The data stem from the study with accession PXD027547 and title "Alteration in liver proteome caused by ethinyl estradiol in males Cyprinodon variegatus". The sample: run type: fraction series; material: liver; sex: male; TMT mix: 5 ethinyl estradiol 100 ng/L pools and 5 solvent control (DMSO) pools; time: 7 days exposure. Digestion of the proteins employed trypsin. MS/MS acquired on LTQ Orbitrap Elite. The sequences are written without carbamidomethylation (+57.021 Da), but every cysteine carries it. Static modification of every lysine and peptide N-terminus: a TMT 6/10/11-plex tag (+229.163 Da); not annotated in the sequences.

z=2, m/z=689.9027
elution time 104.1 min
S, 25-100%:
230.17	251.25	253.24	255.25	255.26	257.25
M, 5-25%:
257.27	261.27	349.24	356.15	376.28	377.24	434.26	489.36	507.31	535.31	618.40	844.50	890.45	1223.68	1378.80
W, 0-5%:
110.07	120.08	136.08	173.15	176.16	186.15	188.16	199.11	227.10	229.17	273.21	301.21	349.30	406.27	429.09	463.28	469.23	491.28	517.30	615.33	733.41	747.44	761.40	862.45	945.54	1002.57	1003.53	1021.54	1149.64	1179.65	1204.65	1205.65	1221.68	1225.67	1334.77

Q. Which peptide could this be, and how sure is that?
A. FGTPEELK, firm

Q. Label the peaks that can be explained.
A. imm. F 120.08, tag ion 230.17, a1 349.24, int PEE 356.15, y1 376.28, b1 377.24, a2 406.27, b2 434.26, int PEEL 469.23, y2 489.36, a3 507.31, b3-H2O 517.30, b3 535.31, y3 618.40, a5 733.41, y4 747.44, b5 761.40, y5 844.50, a6 862.45, b6 890.45, y6 945.54, y7 1002.57, b7 1003.53, precursor 1378.80

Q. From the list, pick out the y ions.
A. y1, y2, y3, y4, y5, y6 and y7.

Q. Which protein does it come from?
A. 1,4-alpha-glucan branching enzyme (A0A3Q2GR33), residues 248 to 255 (shared; other genes: 1).

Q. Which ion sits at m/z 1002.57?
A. For m/z 1002.57, the assignment is y7: the last 7 residues (GTPEELK), charge 1+.